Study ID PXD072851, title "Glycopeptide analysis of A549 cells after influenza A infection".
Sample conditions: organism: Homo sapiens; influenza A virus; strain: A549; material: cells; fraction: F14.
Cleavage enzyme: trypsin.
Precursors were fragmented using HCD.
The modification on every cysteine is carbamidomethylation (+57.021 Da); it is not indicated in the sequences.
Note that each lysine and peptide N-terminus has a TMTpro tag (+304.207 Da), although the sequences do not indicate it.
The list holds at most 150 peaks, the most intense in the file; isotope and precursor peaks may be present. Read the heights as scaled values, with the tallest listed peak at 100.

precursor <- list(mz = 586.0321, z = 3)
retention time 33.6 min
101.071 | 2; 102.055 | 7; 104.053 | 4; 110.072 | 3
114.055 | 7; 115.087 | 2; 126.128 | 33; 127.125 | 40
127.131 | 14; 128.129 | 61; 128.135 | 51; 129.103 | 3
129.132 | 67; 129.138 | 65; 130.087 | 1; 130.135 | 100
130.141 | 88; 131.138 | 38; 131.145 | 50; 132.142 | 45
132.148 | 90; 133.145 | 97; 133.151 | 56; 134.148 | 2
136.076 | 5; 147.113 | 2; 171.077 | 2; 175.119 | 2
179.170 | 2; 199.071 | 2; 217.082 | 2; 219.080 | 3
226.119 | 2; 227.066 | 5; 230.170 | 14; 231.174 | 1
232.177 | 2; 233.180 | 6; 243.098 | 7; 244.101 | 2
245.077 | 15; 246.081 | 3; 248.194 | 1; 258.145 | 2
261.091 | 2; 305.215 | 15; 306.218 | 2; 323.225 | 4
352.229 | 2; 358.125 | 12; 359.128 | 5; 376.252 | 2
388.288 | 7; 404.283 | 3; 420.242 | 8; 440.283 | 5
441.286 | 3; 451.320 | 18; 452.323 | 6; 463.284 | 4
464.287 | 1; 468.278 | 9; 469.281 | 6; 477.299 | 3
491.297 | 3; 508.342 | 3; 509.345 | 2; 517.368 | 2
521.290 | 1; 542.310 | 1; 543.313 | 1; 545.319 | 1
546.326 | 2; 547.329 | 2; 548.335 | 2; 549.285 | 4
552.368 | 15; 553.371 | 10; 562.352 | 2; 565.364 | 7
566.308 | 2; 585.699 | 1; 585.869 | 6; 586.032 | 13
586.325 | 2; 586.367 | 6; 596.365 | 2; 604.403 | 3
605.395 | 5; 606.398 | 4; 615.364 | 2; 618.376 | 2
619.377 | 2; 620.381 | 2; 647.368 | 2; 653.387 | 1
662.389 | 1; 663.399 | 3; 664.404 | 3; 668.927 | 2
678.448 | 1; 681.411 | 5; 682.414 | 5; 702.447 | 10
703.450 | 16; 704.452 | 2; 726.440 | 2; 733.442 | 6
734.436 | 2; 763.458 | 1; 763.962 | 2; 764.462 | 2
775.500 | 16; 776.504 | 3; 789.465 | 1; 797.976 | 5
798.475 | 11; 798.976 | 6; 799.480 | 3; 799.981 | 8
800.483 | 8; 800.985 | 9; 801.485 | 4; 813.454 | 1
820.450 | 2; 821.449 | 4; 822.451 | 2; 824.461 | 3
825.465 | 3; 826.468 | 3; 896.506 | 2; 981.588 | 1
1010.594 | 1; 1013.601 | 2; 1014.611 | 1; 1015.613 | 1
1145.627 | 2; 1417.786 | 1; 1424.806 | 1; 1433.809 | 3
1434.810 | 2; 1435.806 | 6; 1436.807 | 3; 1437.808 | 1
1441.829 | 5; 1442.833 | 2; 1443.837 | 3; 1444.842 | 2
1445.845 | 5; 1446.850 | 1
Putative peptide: DEKPINK
Certainty: 99%
Molecular formula: C60[13C]21H137N13[15N]6O22; Calculated monoisotopic mass: 1755.0712 Da; Precursor error: +1.8 ppm; Bond coverage: 6 of 6; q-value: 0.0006; Protein match: Mediator of RNA polymerase II transcription subunit 13 (MED13, Q9UHV7); Residues whose order the peaks leave open: none
Peak labels: 130.135 = reporter, 133.145 = reporter, 132.148 = reporter, 130.141 = reporter, 129.132 = reporter, 129.138 = reporter, 128.129 = reporter, 133.151 = reporter, 128.135 = reporter, 131.145 = reporter, 132.142 = reporter, 127.125 = reporter, 131.138 = reporter, 126.128 = reporter, 451.320 = y1, 775.500 = y4, 305.215 = intact tag, 127.131 = reporter, 586.032 = p+++, 420.242 = b1, 102.055 = E immonium, 565.364 = y2, 586.367 = p+++ isotope, 452.323 = y1 isotope, 549.285 = b2, 491.297 = b3++, 604.403 = y5++, 776.504 = y4 isotope, 668.927 = y6++, 548.335 = y2-NH3, 596.365 = b5++, 306.218 = intact tag isotope, 134.148 = reporter, 653.387 = b6++, 678.448 = y3, 521.290 = a2, 981.588 = b3